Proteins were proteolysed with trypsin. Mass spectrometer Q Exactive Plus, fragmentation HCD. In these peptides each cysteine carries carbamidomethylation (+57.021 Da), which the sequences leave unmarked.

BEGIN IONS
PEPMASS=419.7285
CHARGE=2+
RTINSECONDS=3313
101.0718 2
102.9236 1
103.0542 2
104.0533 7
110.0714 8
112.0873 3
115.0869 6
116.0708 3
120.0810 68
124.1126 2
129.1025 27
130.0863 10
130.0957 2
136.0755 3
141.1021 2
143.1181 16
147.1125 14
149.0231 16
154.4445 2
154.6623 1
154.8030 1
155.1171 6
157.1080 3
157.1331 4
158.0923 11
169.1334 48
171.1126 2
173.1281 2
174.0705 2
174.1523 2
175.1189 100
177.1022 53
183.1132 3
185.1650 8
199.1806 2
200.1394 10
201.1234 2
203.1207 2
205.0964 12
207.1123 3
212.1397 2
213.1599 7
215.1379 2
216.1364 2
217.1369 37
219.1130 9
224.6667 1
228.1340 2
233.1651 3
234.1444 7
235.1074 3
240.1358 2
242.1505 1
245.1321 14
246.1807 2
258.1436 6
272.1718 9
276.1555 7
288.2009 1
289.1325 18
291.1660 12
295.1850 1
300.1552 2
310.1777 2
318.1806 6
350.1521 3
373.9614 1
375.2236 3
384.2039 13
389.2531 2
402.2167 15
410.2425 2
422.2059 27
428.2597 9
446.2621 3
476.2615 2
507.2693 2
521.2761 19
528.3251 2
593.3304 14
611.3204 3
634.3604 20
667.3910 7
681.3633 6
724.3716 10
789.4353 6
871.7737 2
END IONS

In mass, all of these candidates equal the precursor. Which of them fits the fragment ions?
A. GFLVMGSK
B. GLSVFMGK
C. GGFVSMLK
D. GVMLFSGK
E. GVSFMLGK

A

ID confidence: 99%
Annotation: 104.0533 is imm(M); 120.0810 is imm(F); 129.1025 is y1-18; 130.0863 is y1-17; 147.1125 is y1; 177.1022 is a2; 205.0964 is b2; 216.1364 is y2-18; 234.1444 is y2; 291.1660 is y3; 318.1806 is b3; 422.2059 is y4; 521.2761 is y5; 634.3604 is y6